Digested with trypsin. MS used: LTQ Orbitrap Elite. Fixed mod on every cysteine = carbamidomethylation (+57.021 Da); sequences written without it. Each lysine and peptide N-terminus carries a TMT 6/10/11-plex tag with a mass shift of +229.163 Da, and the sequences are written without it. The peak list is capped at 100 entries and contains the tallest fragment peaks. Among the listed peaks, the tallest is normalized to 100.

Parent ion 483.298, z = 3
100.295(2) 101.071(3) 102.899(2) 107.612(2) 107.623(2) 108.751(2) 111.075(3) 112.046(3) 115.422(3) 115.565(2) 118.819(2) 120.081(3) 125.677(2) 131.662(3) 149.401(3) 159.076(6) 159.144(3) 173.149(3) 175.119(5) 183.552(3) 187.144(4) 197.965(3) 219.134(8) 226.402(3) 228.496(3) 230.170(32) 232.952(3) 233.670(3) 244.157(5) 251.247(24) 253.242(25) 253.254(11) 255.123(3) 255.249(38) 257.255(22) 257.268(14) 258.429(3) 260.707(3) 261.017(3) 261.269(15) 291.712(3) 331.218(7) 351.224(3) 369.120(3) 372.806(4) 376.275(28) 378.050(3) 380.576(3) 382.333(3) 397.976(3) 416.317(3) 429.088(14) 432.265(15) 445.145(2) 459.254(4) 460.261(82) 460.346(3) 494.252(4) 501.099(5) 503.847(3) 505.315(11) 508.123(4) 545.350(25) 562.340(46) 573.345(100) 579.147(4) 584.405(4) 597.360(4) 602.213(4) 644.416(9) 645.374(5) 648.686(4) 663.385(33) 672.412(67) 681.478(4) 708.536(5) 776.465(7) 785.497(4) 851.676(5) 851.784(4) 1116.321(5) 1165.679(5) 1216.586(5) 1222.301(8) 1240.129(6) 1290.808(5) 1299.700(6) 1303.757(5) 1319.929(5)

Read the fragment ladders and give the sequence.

The precursor has m/z 483.298 and charge 3+, which gives a neutral mass of 1446.872 Da.

For the y series, read from the C-terminus and start from water plus a proton (19.018):
y1 376.275: +357.257 = K(+229.16)
y2 505.315: +129.040 = E
y3 562.340: +57.025 = G
y4 663.385: +101.045 = T
y5 776.465: +113.080 = L/I
What remains between the final y ion and the whole peptide (MH+)? 671.41 = an unread stretch

Beginning at a proton (1.007), read the b ions from the N-terminus:
b1 331.218: +330.211 = T with the terminal +229.16
b2 460.261: +129.043 = E
b3 573.345: +113.084 = L/I
b4 672.412: +99.067 = V
b5 785.497: +113.085 = L/I

The match is the peptide TEIVITGEK. Its calculated mass is 1446.870 Da. Note that the steps do not separate L from I.

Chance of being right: 0.99
Marked peaks: 376.275 -> y1+ | 505.315 -> y2+ | 562.340 -> y3+ | 663.385 -> y4+ | 776.465 -> y5+ | 331.218 -> b1+ | 460.261 -> b2+ | 573.345 -> b3+ | 672.412 -> b4+ | 785.497 -> b5+ | 244.157 -> y2-H2O++ | 645.374 -> y4-H2O+ | 432.265 -> a2+ | 545.350 -> a3+ | 644.416 -> a4+ | 159.076 -> internal TG | 230.170 -> tag ion